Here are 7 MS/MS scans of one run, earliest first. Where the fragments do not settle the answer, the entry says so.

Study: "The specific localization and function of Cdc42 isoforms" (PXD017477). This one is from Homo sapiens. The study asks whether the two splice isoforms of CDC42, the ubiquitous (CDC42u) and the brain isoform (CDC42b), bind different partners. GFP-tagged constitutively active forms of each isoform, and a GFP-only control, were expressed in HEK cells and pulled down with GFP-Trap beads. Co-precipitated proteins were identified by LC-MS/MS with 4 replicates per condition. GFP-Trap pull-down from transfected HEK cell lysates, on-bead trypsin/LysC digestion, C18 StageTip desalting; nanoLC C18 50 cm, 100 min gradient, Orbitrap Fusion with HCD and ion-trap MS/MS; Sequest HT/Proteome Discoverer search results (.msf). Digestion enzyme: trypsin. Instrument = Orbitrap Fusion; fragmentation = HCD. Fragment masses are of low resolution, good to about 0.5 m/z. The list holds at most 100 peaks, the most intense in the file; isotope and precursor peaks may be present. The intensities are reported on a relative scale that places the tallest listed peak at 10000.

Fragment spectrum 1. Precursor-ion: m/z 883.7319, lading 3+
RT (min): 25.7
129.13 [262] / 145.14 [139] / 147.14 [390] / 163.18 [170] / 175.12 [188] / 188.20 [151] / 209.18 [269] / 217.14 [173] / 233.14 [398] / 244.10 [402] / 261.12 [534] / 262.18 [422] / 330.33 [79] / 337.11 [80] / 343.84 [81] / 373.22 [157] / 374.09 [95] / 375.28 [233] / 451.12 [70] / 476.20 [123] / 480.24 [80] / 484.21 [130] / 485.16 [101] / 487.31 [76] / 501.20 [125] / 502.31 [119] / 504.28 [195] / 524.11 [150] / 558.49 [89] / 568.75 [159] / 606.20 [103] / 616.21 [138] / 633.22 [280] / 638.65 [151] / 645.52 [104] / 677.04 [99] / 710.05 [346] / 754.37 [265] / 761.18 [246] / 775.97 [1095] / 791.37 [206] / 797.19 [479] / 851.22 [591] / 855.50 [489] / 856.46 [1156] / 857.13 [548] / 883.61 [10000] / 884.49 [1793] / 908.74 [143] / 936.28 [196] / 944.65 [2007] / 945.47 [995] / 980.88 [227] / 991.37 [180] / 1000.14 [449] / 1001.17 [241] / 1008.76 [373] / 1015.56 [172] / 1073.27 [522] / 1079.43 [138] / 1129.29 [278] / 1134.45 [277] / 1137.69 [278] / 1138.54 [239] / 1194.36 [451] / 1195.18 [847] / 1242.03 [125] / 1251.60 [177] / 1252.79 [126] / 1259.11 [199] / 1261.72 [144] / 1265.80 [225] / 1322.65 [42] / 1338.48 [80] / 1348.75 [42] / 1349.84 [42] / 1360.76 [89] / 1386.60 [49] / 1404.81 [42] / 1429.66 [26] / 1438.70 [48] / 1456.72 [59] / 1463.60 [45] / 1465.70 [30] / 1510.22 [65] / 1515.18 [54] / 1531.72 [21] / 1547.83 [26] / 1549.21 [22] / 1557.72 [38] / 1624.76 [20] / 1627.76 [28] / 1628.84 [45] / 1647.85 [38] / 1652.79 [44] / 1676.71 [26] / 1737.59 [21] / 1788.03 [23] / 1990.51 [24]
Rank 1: MENEEQPQDERKPEVTCTLEDK selected as M+1 - 0.90
Labelled peaks:
129.13	y1-H2O
147.14	y1
233.14	a2
261.12	b2
262.18	y2
373.22	y3-H2O
375.28	b3
476.20	a4
504.28	y4
616.21	b5-NH3
633.22	b5
710.05	y12++
761.18	b6
791.37	y7-H2O
944.65	y16++
1008.76	y17++
1134.45	y10
1137.69	y19++
1251.60	b21++
1259.11	y21++
1386.60	b11
1547.83	y13

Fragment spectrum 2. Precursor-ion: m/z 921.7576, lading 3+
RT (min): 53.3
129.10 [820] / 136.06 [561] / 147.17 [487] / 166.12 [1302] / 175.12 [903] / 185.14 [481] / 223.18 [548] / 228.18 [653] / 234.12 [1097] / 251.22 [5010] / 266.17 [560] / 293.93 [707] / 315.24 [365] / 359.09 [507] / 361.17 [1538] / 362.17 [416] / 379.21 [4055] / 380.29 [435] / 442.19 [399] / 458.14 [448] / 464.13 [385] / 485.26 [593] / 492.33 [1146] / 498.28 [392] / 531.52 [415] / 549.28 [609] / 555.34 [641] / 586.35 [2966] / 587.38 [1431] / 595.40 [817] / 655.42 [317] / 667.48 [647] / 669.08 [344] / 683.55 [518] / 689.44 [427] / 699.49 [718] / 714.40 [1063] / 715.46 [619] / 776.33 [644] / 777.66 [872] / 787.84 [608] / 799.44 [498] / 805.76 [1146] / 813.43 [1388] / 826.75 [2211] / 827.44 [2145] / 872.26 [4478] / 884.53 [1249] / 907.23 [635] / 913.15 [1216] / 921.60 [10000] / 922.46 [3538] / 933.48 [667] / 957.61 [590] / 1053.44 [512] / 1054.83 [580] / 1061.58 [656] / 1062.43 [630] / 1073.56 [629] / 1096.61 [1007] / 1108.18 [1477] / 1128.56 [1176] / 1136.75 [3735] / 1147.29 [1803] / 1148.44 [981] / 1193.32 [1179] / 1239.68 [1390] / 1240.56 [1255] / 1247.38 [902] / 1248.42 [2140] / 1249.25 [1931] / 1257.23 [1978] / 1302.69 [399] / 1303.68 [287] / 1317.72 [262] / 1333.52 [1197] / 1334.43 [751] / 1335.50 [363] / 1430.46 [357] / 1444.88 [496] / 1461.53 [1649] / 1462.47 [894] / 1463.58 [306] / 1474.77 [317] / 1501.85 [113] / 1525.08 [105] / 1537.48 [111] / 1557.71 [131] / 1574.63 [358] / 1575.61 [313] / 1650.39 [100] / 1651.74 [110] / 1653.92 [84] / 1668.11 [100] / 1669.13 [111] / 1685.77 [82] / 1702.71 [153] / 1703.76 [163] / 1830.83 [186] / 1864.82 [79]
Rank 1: IHQIGPGMVQQIQS[-18.0106]VCM[+15.9949]ECQGHGER - 0.25 or IHQIGPGMVQQIQSVCM[+15.9949]E[-18.0106]CQGHGER - 0.05 or none of these - 0.70
The fragments leave the site open.
Labelled peaks (first sequence):
175.12	y1
223.18	a2
251.22	b2
361.17	y3
379.21	b3
380.29	b3 isotope
458.14	y8++
492.33	b4
498.28	y4
531.52	b10++
549.28	b5
555.34	y5
595.40	b11++
667.48	y12++
787.84	y14++
933.48	b9
1061.58	b10
1062.43	y9
1108.18	y20++
1136.75	y21++
1193.32	y22++ or b22-H2O++
1257.23	y23++
1302.69	b12
1303.68	b12 isotope
1333.52	y12
1334.43	y12 isotope
1461.53	y13
1462.47	y13 isotope
1557.71	y14-NH3
1574.63	y14
1575.61	y14 isotope
1702.71	y15
1703.76	y15 isotope
1830.83	y16

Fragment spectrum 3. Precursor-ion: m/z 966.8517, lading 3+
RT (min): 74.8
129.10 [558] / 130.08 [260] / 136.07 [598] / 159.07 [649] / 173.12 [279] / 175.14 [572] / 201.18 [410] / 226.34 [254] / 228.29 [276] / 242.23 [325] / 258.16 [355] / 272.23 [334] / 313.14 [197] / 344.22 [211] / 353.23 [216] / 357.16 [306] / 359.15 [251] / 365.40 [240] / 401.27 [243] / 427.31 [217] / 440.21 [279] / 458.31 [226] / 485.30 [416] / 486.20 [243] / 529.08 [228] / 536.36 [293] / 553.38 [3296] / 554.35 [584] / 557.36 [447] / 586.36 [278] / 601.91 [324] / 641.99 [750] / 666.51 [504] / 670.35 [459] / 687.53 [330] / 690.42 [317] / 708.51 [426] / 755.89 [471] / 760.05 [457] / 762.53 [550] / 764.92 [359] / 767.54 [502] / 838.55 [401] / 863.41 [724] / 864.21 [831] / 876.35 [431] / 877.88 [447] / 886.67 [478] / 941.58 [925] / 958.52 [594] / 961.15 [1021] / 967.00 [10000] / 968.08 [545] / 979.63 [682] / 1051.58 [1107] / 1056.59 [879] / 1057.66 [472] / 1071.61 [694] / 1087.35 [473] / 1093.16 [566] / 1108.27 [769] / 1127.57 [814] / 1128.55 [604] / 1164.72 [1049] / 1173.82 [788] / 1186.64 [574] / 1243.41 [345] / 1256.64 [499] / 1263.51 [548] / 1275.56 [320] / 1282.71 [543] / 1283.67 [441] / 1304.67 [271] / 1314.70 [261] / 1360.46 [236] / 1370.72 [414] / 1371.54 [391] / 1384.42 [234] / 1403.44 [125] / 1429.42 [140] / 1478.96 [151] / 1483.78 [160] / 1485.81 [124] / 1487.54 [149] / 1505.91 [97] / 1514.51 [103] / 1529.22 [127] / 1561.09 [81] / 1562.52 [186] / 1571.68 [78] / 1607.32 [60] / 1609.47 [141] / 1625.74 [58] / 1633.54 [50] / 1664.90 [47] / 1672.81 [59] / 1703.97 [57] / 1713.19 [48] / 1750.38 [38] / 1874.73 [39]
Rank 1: unknown

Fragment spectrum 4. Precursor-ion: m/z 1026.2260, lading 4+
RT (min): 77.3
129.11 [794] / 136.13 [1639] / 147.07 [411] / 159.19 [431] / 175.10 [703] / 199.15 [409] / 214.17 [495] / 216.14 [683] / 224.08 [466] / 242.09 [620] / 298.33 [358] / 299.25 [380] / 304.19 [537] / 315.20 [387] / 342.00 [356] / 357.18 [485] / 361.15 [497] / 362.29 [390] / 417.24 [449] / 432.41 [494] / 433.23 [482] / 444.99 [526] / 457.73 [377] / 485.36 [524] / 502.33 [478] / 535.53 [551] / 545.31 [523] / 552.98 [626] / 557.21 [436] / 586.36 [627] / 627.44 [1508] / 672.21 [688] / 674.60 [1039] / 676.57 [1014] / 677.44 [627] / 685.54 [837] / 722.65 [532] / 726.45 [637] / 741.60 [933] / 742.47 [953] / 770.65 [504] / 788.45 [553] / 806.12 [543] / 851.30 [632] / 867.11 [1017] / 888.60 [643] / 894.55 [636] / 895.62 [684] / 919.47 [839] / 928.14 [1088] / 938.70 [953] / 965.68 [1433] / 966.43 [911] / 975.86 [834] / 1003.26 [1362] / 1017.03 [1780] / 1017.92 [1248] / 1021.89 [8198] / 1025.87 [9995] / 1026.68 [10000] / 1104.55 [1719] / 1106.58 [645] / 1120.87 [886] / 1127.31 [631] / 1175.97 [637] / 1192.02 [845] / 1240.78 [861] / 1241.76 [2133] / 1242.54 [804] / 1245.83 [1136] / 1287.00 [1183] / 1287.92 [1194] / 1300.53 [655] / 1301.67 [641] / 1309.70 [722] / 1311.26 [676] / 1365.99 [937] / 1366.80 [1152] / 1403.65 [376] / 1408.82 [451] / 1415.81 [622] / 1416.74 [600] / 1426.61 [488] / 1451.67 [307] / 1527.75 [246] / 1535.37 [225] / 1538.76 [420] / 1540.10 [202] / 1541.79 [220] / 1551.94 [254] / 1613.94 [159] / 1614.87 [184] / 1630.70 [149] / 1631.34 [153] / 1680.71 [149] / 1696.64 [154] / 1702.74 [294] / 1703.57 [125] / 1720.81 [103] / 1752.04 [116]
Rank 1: QLHAYEVEYHVLQDELQESSYSCEDSETLEKLER selected as M+2 - 0.90
Labelled peaks:
136.13	immonium Y
175.10	y1
242.09	b2
304.19	y2
417.24	y3
432.41	b4-H2O
444.99	y7++
545.31	y4
552.98	y9++
674.60	y5
685.54	b11++
726.45	y12++
742.47	b6
806.12	b13++
888.60	y7
928.14	b15++
1003.26	y17++
1245.83	y21++
1287.00	y32+++
1415.81	y24++
1451.67	y12
1538.76	y13

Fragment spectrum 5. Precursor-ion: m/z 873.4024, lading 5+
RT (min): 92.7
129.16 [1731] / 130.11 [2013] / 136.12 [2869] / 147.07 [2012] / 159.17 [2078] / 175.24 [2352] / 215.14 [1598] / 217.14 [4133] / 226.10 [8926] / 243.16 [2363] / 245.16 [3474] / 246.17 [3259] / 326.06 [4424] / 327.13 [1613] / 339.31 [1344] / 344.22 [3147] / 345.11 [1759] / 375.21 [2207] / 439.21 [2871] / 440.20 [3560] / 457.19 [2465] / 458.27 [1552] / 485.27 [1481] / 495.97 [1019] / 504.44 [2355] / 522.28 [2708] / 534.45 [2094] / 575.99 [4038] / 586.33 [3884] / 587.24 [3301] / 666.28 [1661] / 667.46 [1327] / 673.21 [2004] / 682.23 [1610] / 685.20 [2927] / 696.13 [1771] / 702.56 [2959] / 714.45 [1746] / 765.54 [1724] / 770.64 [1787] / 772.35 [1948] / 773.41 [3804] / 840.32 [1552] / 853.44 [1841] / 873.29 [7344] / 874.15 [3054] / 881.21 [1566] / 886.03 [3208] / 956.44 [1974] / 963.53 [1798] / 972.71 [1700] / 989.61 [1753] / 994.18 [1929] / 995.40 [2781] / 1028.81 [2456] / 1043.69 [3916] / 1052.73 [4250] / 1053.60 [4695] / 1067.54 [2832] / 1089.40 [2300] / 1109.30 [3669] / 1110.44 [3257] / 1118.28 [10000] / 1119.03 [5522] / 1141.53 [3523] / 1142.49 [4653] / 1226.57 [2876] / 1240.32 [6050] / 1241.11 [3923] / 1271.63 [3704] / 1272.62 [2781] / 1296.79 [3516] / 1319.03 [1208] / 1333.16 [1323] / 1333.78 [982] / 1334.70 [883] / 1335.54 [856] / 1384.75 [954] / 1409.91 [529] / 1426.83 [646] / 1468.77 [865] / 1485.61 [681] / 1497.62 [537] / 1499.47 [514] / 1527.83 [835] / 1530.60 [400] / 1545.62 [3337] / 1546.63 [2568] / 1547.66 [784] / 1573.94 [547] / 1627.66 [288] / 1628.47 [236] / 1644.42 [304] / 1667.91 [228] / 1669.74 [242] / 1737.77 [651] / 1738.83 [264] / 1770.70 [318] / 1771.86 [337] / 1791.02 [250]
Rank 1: RHPLFSDVDWENLQHQTMPFIPQPDDETDTSYFEAR selected as M+1 - 0.70 or RHPLFSDVDWEN[Deamidated]LQHQTMPFIPQPDDETDTSYFEAR - 0.25
A deamidated peptide is hard to tell from a heavier isotope of the unmodified one.
Labelled peaks (first sequence):
129.16	a1
136.12	immonium Y
159.17	immonium W
175.24	y1
326.06	b5++
375.21	y3
504.44	b4
522.28	y4
534.45	b9++
685.20	y5
772.35	y6
773.41	y13++
853.44	b7
886.03	y15++
956.44	y24+++
994.18	y25+++
1052.73	b17++
1067.54	b9
1089.40	y9
1109.30	b18-H2O++
1118.28	b18++
1240.32	b20++
1296.79	b21++
1333.78	y11
1334.70	y11 isotope
1468.77	a12
1545.62	y13
1546.63	y13 isotope
1737.77	b14
1738.83	b14 isotope
1770.70	y15
1771.86	y15 isotope

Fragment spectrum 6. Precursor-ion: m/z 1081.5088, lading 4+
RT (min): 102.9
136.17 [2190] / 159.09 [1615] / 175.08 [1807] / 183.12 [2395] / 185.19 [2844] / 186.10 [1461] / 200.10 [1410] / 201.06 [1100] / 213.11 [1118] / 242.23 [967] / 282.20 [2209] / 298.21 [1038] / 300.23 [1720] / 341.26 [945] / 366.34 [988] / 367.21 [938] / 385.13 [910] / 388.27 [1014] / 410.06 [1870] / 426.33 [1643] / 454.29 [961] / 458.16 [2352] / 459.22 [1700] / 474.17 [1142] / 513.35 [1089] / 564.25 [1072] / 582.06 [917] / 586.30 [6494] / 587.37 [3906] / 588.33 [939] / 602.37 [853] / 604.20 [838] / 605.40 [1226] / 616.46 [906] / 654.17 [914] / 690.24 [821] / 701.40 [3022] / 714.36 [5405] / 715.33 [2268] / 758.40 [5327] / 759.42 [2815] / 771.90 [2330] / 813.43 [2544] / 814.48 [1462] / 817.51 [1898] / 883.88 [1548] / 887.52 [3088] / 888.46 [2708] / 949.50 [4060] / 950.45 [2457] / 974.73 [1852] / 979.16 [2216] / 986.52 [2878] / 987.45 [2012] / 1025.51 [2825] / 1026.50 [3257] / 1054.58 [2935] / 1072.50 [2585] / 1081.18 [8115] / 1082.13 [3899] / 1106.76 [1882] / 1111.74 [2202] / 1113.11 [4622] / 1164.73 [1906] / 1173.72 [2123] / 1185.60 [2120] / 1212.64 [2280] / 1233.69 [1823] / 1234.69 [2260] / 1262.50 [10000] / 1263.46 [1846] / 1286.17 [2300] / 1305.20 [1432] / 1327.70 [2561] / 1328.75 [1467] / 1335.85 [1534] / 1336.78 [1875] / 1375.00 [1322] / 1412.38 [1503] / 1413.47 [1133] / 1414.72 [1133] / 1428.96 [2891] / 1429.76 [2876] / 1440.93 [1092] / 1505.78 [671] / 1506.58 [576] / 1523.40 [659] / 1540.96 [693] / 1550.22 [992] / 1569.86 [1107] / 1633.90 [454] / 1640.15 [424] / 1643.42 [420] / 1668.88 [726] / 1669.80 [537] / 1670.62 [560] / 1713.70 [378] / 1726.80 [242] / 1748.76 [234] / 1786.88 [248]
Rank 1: EMQEN[Deamidated]DASMRDVVFNYLHATAFQGTPLAQAVEGPSENVR - 0.40 or EMQENDASMRDVVFN[Deamidated]YLHATAFQGTPLAQAVEGPSENVR - 0.15 or EMQ[Deamidated]ENDASMRDVVFNYLHATAFQGTPLAQAVEGPSENVR - 0.15 or none of these - 0.30
The fragments leave the site open.
Labelled peaks (first sequence):
136.17	immonium Y
175.08	y1
388.27	y3
586.30	y5-H2O
604.20	y5
701.40	y6
758.40	y7
759.42	y7 isotope
887.52	y8
986.52	y9
987.45	y9 isotope
1072.50	y21++
1185.60	y11
1212.64	b21++
1286.17	b22++
1335.85	y25++
1569.86	b28++
1633.90	b29++

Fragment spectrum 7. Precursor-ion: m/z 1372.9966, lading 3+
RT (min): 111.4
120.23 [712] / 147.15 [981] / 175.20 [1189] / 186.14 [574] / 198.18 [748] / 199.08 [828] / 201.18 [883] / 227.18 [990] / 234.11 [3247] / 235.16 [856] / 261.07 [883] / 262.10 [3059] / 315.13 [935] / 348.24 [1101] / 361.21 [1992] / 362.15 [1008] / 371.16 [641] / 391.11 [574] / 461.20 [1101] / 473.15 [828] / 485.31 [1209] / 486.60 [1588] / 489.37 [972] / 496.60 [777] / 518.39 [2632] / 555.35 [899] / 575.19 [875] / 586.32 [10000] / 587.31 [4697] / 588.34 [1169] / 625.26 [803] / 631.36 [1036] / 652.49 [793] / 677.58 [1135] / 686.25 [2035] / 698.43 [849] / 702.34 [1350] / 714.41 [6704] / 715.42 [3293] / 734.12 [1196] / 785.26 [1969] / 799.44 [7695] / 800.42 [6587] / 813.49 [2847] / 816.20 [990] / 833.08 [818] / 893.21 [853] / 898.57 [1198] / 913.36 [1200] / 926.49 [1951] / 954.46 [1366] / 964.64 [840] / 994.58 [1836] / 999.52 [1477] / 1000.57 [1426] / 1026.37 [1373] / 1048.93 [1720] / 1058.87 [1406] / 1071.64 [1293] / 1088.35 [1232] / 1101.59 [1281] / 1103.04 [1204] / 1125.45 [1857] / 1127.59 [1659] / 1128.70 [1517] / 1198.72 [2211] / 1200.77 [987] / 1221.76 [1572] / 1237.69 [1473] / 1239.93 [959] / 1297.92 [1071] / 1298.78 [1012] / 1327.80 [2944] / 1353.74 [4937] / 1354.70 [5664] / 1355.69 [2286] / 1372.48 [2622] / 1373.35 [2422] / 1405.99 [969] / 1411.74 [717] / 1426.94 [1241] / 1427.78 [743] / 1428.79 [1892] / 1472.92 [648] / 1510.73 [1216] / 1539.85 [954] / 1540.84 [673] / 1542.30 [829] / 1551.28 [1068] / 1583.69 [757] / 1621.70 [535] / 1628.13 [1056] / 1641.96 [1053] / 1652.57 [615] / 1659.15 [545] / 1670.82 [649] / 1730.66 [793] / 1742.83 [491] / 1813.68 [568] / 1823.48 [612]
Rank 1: NFVENFCAITGQSLNHVLCNQDSDLPEGATVPALGLSNK selected as M+1 - 0.65 or NFVEN[+0.9840]FCAITGQSLNHVLCNQDSDLPEGATVPALGLSNK - 0.15 or none of these - 0.20
A deamidated peptide is hard to tell from a heavier isotope of the unmodified one.
Labelled peaks (first sequence):
120.23	immonium F
147.15	y1
234.11	a2
261.07	y2
262.10	b2
348.24	y3
361.21	b3
461.20	y4
473.15	b4-NH3
518.39	y5
586.32	b5-H2O
587.31	b5-H2O isotope
631.36	y6
677.58	y14++
702.34	y7
734.12	y15++
799.44	y8
898.57	y9
994.58	b18++
999.52	y10
1088.35	y32+++
1103.04	b20++
1127.59	y12
1239.93	y24++
1353.74	y14
1411.74	b13
1539.85	y30++
1621.70	b15-NH3
1659.15	b31++
1813.68	y35++